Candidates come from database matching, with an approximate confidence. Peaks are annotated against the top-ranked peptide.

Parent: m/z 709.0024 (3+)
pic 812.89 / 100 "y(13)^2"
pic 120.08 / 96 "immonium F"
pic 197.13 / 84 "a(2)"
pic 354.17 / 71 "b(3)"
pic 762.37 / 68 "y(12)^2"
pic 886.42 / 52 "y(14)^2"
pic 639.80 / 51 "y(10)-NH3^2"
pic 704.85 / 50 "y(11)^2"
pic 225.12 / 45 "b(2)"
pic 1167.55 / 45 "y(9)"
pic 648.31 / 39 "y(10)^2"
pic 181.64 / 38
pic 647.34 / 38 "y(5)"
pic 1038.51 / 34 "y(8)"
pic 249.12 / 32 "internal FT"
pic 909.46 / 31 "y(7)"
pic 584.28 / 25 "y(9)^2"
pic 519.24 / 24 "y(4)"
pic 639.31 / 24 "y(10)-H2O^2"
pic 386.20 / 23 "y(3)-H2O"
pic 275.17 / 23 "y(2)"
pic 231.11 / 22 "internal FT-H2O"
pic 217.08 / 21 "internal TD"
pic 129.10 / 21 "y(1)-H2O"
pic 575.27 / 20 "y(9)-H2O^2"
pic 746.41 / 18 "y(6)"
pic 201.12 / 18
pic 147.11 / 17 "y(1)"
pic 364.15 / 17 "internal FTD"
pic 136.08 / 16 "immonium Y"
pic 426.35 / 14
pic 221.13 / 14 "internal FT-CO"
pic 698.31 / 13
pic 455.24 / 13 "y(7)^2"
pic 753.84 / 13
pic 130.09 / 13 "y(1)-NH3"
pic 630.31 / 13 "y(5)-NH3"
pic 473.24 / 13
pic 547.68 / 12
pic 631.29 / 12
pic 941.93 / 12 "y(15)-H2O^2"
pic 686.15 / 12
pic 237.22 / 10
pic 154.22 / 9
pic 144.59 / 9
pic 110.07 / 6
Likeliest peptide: [-17.0265]-QLEFTDIQEEYVKDEQK (very strong)
PTMs: cyclisation to pyroglutamate on the N-terminus; Precursor error: -2.1 ppm; Matched intensity: 87%; Bonds covered: 14 of 16; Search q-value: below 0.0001

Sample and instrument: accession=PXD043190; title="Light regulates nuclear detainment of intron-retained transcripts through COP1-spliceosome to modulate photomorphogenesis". Organism of origin: Arabidopsis thaliana. Sample details: genotype: DCS2 overexpression (YFP tag); treatment: immunoprecipitation bait DCS2 (YFP tag). Proteins were cut into peptides with trypsin. Fragmentation was carried out by HCD, with Orbitrap Fusion as the instrument.